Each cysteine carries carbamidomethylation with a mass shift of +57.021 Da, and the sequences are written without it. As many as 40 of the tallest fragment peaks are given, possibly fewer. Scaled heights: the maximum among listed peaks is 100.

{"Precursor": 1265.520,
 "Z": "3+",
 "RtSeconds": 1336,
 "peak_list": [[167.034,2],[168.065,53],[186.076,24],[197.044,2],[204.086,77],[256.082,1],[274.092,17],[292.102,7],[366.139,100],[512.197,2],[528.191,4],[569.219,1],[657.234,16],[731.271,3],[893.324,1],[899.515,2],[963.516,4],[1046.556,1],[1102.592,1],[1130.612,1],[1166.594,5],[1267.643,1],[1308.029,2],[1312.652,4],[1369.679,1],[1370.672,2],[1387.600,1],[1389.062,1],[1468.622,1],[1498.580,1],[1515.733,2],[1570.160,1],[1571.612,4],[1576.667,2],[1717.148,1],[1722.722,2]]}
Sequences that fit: no confident match
Neutral mass: 3793.538 Da

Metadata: enzyme=trypsin. The spectra were recorded with HCD fragmentation.